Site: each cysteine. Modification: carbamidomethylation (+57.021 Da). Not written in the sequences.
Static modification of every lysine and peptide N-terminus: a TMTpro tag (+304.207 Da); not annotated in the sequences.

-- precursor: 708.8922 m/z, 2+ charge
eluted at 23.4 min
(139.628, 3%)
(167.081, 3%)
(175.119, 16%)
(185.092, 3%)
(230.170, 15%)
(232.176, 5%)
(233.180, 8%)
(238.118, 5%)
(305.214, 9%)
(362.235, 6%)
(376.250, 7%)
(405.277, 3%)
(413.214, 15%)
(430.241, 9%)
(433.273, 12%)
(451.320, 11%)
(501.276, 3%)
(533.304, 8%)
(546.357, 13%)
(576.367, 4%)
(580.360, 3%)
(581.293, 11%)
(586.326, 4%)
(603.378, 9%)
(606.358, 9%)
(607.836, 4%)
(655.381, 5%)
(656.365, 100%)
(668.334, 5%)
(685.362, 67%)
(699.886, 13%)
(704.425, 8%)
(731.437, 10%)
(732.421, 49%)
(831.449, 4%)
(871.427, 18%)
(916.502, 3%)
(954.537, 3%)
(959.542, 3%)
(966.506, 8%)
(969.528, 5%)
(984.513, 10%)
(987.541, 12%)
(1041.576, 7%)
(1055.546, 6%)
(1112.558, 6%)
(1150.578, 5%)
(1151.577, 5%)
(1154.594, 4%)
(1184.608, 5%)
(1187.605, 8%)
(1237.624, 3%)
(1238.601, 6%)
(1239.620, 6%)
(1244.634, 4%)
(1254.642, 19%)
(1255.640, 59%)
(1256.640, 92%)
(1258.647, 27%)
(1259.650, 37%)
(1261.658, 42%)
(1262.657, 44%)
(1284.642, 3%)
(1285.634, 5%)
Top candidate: GALGEPSAPSAR
Conf.: 0.99
Formula: C54[13C]7H102N16[15N]2O20; Intensity explained: 33%; Bond coverage: 8 of 11; From protein: Centriole, cilia and spindle-associated protein (Ccsap, Q8QZT2); Location: 70-81; Species: Mus musculus; Measured neutral mass: 1415.770 Da
Annotated peaks: 175.119 y1 +R, 430.241 y4 +PSA, 501.276 y5 +A, 685.362 y7 +PS, 871.427 y9 +GE, 984.513 y10 +L, 1055.546 y11 +A, 362.235 b1 +G, 433.273 b2 +A, 546.357 b3 +L, 603.378 b4 +G, 732.421 b5 +E, 916.502 b7 +PS, 987.541 b8 +A, 413.214 y4-NH3, 668.334 y7-NH3, 966.506 y10-H2O, 969.528 b8-H2O, 405.277 a2, 704.425 a5, 959.542 a8, 699.886 precursor-H2O^2, 305.214 tag ion

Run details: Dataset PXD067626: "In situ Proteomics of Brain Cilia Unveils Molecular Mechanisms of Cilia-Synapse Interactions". Origin (species): Mus musculus. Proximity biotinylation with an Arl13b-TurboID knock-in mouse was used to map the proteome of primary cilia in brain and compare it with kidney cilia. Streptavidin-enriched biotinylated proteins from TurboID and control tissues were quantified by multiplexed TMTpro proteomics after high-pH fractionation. Experimental condition: extract: streptavidin-enriched biotinylated proteins; fraction: fraction 4. The protein sample was treated with trypsin for digestion. MS/MS fragmentation: HCD.